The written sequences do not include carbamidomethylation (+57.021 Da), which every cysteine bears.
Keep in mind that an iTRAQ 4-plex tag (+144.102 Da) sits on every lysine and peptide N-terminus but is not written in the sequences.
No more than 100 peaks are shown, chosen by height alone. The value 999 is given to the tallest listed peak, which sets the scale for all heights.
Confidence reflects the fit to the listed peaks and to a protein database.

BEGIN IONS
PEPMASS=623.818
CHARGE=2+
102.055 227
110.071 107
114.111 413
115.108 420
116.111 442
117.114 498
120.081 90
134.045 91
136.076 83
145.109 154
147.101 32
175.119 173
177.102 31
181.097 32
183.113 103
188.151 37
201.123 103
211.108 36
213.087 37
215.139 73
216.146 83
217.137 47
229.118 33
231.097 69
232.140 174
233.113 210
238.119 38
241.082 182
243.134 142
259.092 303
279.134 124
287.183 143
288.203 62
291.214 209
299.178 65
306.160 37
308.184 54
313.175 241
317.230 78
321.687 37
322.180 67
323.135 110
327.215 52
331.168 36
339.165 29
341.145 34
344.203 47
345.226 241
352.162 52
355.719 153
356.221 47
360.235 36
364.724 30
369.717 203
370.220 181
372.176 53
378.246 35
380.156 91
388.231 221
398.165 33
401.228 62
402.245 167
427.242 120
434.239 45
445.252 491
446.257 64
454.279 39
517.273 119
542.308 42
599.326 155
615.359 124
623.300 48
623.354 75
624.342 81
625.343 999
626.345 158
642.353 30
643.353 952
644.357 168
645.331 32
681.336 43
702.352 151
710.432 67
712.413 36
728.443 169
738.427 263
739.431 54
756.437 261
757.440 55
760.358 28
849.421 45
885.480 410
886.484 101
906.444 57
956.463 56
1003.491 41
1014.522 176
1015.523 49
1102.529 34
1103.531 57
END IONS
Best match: AATGPTIEEVD
Certainty: near certain, 99%
Theoretical neutral mass: 1245.6210 Da; Intensity explained: 49%; Cleavages seen: 10 of 10; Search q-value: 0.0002; Precursor neutral mass: 1245.621 Da
Identified fragments:
134.05 y_1
233.11 y_2
216.15 b_1
287.18 b_2
388.23 b_3
445.25 b_4
542.31 b_5
643.35 b_6
756.44 b_7
885.48 b_8
1014.52 b_9
427.24 b_4-H2O
738.43 b_7-H2O
188.15 a_1
360.24 a_3
615.36 a_6
728.44 a_7
372.18 internal-IEE
102.06 immonium E
145.11 cleaved tag
114.11 tag reporter
115.11 tag reporter
116.11 tag reporter
117.11 tag reporter
446.26 b_4 isotope
644.36 b_6 isotope
739.43 b_7-H2O isotope
757.44 b_7 isotope
886.48 b_8 isotope
1015.52 b_9 isotope

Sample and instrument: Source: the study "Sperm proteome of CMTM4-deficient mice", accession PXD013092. The sample is from Mus musculus. Experimental condition: material: sperm; itraq mix: Cmtm4 knockout and wild type. Digested with trypsin. Analysis was carried out on Q Exactive.